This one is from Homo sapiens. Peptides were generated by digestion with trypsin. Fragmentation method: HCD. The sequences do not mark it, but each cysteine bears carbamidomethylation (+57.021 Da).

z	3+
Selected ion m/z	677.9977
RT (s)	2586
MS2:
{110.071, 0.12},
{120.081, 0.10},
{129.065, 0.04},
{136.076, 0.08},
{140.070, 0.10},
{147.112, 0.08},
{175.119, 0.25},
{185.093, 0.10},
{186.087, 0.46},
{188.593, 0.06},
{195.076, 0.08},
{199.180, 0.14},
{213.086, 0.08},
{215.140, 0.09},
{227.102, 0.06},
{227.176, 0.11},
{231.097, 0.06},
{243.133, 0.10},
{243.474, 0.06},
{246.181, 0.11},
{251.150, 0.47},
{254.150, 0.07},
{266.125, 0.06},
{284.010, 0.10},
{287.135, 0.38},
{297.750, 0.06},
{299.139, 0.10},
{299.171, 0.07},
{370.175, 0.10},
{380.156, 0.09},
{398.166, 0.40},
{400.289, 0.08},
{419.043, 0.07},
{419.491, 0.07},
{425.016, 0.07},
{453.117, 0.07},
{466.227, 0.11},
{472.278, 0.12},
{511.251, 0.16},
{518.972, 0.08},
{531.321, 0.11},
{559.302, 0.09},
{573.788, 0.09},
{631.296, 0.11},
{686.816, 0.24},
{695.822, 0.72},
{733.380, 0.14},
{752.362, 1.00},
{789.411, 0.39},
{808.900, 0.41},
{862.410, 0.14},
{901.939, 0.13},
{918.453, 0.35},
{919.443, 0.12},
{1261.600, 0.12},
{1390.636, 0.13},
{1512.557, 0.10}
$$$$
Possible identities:
#1 QTGQ(deam)IIEDDLEEEDIKR	0.55
#2 Q(deam)TGQIIEDDLEEEDIKR	0.40
The fragments leave the site open.
Taxon: Homo sapiens | Precursor neutral mass: 2030.971 Da
Peak assignments, assuming the first: [(175.119, "y1"), (199.180, "II-CO internal"), (213.086, "b2-NH3"), (215.140, "Q(deam)I-CO internal"), (227.176, "II internal"), (243.133, "Q(deam)I internal"), (287.135, "b3"), (398.166, "b4-H2O"), (511.251, "b5-H2O"), (531.321, "y4"), (573.788, "y9(2+)"), (631.296, "y10(2+)"), (686.816, "y11-H2O(2+)"), (695.822, "y11(2+)"), (752.362, "y12(2+)"), (789.411, "y6"), (808.900, "y13(2+)"), (901.939, "y15(2+)"), (918.453, "y7"), (1261.600, "y10"), (1390.636, "y11")]